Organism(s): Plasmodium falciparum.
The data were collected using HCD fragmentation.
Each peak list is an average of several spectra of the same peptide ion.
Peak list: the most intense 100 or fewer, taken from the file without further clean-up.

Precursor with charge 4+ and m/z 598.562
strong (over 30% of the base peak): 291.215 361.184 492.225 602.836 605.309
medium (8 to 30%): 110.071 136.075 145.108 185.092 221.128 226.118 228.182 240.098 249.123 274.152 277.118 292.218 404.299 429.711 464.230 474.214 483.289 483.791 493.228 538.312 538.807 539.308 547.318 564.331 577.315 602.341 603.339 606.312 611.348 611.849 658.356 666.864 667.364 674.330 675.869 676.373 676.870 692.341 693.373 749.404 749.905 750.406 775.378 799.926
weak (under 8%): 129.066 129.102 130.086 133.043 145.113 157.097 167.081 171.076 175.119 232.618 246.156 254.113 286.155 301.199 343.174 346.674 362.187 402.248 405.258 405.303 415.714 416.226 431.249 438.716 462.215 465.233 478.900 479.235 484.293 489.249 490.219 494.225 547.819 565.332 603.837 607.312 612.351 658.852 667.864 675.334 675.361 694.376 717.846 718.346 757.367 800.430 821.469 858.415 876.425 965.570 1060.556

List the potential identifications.
* [iTRAQ4plex]-ESMISTTFEQQK[iTRAQ4plex]EC[Carbamidomethyl]LK[iTRAQ4plex] | confident

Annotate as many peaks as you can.
133.04 = immonium C(cam) | 145.11 = cleaved tag | 221.13 = internal-TF-CO | 246.16 = a1 | 249.12 = internal-TF | 274.15 = b1 | 277.12 = internal-FE | 291.22 = y1 | 292.22 = y1+i | 343.17 = b2-H2O | 361.18 = b2 | 362.19 = b2+i | 402.25 = internal-K[iTRAQ4plex]E | 404.30 = y2 | 405.30 = y2+i | 464.23 = a3 | 465.23 = a3+i | 474.21 = b3-H2O | 483.29 = y5²⁺ | 483.79 = y5²⁺+i | 484.29 = y5²⁺+2i | 492.23 = b3 | 493.23 = b3+i | 494.23 = b3+2i | 538.31 = y6-H2O²⁺ | 538.81 = y6-NH3²⁺ | 539.31 = y6-NH3²⁺+i | 547.32 = y6²⁺ | 547.82 = y6²⁺+i | 564.33 = y3 | 565.33 = y3+i | 577.32 = a4 | 602.34 = y7-H2O²⁺ | 602.84 = y7-NH3²⁺ | 603.34 = y7-NH3²⁺+i | 603.84 = y7-NH3²⁺+2i | 605.31 = b4 | 606.31 = b4+i | 607.31 = b4+2i | 611.35 = y7²⁺ | 611.85 = y7²⁺+i | 612.35 = y7²⁺+2i | 658.36 = internal-EQQK[iTRAQ4plex] | 666.86 = y8-H2O²⁺ | 667.36 = y8-H2O²⁺+i | 667.86 = y8-H2O²⁺+2i | 674.33 = b5-H2O | 675.33 = b5-H2O+i | 675.36 = y4-H2O | 675.87 = y8²⁺ | 676.37 = y8²⁺+i | 676.87 = y8²⁺+2i | 692.34 = b5 | 693.37 = y4 | 694.38 = y4+i | 749.40 = y9²⁺ | 749.91 = y9²⁺+i | 750.41 = y9²⁺+2i | 775.38 = b6-H2O | 799.93 = y10²⁺ | 800.43 = y10²⁺+i | 876.43 = b7-H2O | 965.57 = y5

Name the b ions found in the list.
b1, b2, b3, b4 and b5.

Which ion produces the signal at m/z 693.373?
m/z 693.373 = y4; the last 4 residues (ECLK), charge 1+.

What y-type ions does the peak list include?
y1, y2, y3, y4, y5, y6, y7, y8, y9 and y10.